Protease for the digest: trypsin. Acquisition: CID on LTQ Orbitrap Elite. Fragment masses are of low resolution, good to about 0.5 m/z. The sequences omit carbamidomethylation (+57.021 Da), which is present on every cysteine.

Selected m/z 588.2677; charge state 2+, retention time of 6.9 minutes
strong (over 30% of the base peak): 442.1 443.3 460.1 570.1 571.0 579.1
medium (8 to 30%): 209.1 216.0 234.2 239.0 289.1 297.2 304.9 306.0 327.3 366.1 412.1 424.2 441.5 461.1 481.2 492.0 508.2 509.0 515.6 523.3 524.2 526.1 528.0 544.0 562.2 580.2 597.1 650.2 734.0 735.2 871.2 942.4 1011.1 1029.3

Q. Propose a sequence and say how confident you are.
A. (-17.03)-QNADNAHHASK
Match probability: 99%

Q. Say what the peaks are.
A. 442.1: y4, 443.3: y4 M+1, 871.2: b8, 304.9: y3, 234.2: y2, 942.4: b9, 734.0: b7, 424.2: y4-H2O, 508.2: b5-H2O, 526.1: b5, 1029.3: b10, 597.1: b6, 412.1: b4, 209.1: b2-NH3, 650.2: y6, 297.2: b3, 735.2: b7 M+1, 216.0: y2-H2O, 562.2: y5-NH3, 1011.1: b10-H2O

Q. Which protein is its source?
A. Methyl-accepting chemotaxis protein III (trg, P05704), residues 326 to 336.